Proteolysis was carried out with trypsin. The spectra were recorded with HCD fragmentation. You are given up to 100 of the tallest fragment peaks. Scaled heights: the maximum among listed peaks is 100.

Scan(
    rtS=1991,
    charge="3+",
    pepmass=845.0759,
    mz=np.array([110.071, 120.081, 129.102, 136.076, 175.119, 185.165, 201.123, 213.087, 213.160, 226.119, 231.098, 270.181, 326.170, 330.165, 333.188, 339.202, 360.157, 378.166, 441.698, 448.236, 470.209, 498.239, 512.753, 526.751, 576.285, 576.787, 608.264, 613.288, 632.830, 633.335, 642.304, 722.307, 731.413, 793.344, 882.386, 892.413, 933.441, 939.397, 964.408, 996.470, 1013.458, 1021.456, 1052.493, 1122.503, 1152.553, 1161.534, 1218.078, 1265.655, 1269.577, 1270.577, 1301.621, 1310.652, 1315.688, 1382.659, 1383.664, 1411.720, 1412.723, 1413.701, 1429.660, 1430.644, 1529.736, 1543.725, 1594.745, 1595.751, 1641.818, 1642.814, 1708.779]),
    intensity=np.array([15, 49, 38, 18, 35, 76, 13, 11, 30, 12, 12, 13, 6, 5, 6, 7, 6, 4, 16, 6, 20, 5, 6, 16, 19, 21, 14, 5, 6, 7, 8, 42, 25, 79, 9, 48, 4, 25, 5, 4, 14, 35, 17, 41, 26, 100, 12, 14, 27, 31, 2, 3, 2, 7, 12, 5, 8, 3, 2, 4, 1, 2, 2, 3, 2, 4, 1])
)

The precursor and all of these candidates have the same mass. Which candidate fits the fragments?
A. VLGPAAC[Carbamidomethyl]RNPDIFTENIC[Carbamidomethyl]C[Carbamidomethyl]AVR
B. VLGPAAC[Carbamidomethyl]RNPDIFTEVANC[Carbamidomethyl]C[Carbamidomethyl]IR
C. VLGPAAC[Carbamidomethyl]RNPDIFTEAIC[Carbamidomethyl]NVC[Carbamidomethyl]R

Candidate B.

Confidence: 99%
Peak annotations:
imm(F): 120.081
y1: 175.119
a2: 185.165
int. PD: 213.087
b2: 213.160
int. GPA: 226.119
int. TE: 231.098
b3: 270.181
int. PDI: 326.170
int. TEV: 330.165
int. LGPA: 339.202
int. FTE-H2O: 360.157
int. FTE: 378.166
y3: 448.236
b11++: 576.285
b11++ 13C: 576.787
y4: 608.264
b12++: 632.830
b12++ 13C: 633.335
y5: 722.307
y6: 793.344
y7: 892.413
y8: 1021.456
y9: 1122.503
y10: 1269.577
y10 13C: 1270.577
y11: 1382.659
y11 13C: 1383.664
b13: 1411.720
b13 13C: 1412.723
y13: 1594.745
y13 13C: 1595.751
b15: 1641.818
y14: 1708.779